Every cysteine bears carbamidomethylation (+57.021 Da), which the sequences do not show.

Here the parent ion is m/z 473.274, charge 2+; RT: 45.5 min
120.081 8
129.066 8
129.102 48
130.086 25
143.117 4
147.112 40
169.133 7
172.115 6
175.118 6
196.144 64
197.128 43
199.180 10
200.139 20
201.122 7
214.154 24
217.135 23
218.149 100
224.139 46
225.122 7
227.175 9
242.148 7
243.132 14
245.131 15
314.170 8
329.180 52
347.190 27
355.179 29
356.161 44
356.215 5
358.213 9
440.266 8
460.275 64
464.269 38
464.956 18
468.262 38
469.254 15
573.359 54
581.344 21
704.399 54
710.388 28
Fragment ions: y1 = 147.11, y2 = 218.15, y3 = 347.19, y4 = 460.28, y5 = 573.36, y6 = 704.40, b2 = 242.15, y1-H2O = 129.10, y1-NH3 = 130.09, y2-H2O = 200.14, y2-NH3 = 201.12, y3-H2O = 329.18, b2-H2O = 224.14, b2-NH3 = 225.12, b3-H2O = 355.18, b3-NH3 = 356.16, b4-H2O = 468.26, b5-H2O = 581.34, b6-H2O = 710.39, a2 = 214.15, prec-H2O++ = 464.27, LL-CO internal = 199.18, LM-CO internal = 217.14, LL internal = 227.18, LE internal = 243.13, LM internal = 245.13, LEA internal = 314.17, LLE internal = 356.22, LML internal = 358.21
Peptide candidates:
* QLMLLEAK, 99%
PTMs: none
Chemical formula: C42H76N10O12S
Theoretical neutral mass: 944.5365 Da
From protein: Centrosomal protein of 89 kDa (CEP89, Q96ST8)
Location: 468-475
Protein's organism: Homo sapiens
Precursor neutral mass: 944.533 Da
Residues the ladder does not order: Q1-L2

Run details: Sample source (organism): Homo sapiens. Protease: trypsin. Peptides were fragmented with HCD.